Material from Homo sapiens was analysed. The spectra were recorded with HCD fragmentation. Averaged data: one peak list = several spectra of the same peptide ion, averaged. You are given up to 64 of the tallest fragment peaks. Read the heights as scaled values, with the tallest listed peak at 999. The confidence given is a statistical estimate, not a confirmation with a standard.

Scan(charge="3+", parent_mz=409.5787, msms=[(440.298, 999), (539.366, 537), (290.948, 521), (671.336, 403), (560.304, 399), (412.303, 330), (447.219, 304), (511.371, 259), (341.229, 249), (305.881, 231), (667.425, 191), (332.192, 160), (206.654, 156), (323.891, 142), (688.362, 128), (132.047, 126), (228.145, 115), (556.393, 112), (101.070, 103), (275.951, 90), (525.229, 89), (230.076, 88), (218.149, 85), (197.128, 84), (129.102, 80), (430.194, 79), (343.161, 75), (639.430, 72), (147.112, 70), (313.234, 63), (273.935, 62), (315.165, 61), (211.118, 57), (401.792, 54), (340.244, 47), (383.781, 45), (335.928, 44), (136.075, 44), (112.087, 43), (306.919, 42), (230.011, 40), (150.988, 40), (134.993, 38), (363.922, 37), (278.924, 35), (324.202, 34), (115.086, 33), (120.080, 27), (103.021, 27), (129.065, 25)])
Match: ARLVVQIDNAK
Posterior probability: 0.99
Modified residues: none; Molecular formula: C53H95N17O16; Intensity explained: 69%; Bonds covered: 9 of 10
Marked peaks: 101.070 = imm Q, 112.087 = imm R-17, 129.102 = y1-18, 147.112 = y1, 211.118 = b2-17, 218.149 = y2, 228.145 = b2, 230.076 = int(DN), 313.234 = a3, 315.165 = y3-17, 324.202 = b3-17, 332.192 = y3, 341.229 = b3, 343.161 = int(IDN), 412.303 = a4, 430.194 = y4-17, 440.298 = b4, 447.219 = y4, 511.371 = a5, 539.366 = b5, 560.304 = y5, 639.430 = a6, 667.425 = b6, 671.336 = y6-17, 688.362 = y6